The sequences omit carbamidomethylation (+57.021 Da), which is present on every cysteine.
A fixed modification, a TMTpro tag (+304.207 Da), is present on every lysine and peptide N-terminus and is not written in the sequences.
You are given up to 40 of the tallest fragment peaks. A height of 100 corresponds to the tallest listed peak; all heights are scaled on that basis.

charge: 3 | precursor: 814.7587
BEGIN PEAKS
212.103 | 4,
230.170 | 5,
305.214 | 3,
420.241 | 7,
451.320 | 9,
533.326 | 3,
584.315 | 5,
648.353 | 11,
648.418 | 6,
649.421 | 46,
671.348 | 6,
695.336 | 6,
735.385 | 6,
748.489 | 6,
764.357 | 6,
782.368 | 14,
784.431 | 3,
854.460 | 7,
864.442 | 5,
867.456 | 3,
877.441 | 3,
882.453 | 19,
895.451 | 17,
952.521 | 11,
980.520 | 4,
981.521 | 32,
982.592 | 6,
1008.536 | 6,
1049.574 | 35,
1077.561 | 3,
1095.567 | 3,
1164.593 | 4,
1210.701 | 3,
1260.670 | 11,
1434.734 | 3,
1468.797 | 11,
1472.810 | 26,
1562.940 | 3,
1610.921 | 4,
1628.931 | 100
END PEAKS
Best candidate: MSGDSLISSPNPPALSPQPSR (confidence 99%)
PTMs: only the fixed ones
Calculated mass: 2441.2545 Da
Explained intensity: 31%
Backbone bonds with an ion: 11 of 20
Protein: Mitochondrial antiviral-signaling protein (Mavs, Q66HG9)
Location: 171-191
Measured neutral mass: 2441.254 Da
Stretches of unproven order: M1-D4, P10-N11, P13-A14, P17-R21
Labelled peaks:
584.32 y5
671.35 y6 +S
784.43 y7 +L
952.52 y9 +PA
1049.57 y10 +P
1260.67 y12 +PN
1434.73 y14 +SS
695.34 b4
782.37 b5 +S
895.45 b6 +L
1008.54 b7 +I
1095.57 b8 +S
764.36 b5-H2O
877.44 b6-H2O
1077.56 b8-H2O
1164.59 b9-H2O
867.46 a6
305.21 tag ion

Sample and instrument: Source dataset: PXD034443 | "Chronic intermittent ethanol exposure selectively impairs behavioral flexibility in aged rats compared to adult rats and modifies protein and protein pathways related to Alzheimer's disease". Sample origin: Rattus norvegicus. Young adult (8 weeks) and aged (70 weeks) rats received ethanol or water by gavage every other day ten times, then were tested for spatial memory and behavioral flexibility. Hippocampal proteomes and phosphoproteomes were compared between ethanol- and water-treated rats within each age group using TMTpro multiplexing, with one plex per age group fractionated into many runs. Experimental condition: material: hippocampus; time: young adult (8 weeks old at start); tmt mix: ethanol gavage and water gavage rats; fraction: 3. Digest: trypsin. MS/MS acquired on Q Exactive HF.